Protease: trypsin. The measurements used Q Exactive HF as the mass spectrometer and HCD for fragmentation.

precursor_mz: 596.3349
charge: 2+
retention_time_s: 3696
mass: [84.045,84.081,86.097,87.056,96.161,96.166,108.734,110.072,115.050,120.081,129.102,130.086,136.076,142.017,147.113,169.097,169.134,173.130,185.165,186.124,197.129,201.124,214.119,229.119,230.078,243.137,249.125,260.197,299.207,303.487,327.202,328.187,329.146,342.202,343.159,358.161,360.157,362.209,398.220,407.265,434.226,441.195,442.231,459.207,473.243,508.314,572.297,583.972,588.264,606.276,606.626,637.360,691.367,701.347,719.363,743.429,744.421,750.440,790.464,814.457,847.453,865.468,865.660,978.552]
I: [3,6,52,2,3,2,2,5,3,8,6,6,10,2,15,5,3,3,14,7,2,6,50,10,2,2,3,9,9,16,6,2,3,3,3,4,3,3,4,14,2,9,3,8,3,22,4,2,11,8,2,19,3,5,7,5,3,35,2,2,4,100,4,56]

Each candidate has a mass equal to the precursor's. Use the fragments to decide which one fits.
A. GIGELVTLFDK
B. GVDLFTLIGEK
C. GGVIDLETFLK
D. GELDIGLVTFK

C; GGVIDLETFLK.

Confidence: 0.99
Annotated peaks:
  84.045 imm(E-H2O)
  84.081 imm(K-NH3)
  86.097 imm(L/I)
  87.056 a2
  115.050 b2
  120.081 imm(F)
  129.102 y1-H2O
  130.086 y1-NH3
  147.113 y1
  186.124 a3
  201.124 internal ID-CO
  214.119 b3
  229.119 internal ID
  249.125 internal TF
  260.197 y2
  299.207 a4
  327.202 b4
  328.187 internal VID
  342.202 internal IDL
  358.161 internal DLE
  362.209 internal TFL
  407.265 y3
  442.231 b5
  459.207 internal DLET
  508.314 y4
  637.360 y5
  750.440 y6
  847.453 y7-H2O
  865.468 y7
  978.552 y8